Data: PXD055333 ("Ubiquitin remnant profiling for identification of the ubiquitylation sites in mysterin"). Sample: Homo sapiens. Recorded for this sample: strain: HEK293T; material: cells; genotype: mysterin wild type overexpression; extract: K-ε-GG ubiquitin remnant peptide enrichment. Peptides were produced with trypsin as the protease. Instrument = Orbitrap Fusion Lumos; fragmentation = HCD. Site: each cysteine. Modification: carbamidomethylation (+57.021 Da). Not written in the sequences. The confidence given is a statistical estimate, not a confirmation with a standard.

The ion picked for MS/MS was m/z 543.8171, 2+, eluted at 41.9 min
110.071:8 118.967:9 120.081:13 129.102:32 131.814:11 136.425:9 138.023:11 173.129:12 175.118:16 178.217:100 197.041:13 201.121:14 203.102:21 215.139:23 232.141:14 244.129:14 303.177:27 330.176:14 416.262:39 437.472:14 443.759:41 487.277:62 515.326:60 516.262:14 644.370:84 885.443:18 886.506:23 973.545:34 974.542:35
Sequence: ISK[+114.0429]EVLAGR (prob. 99%)
Mods: a diglycine remnant of ubiquitin on K3
Molecular formula: C46H83N15O15
Precursor mass error: +0.3 ppm
Share of listed intensity explained: 61%
Cleavages seen: 8 of 8
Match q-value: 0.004
Species: Homo sapiens
Neutral mass: 1085.620 Da
Assignments: {"644.370": "y6", "487.277": "y8^2", "515.326": "y5", "443.759": "y7^2", "416.262": "y4", "974.542": "y8 iso1", "973.545": "y8", "303.177": "y3", "886.506": "y7", "175.118": "y1", "201.121": "b2", "330.176": "internal-SK[+114.0429]", "232.141": "y2", "173.129": "a2"}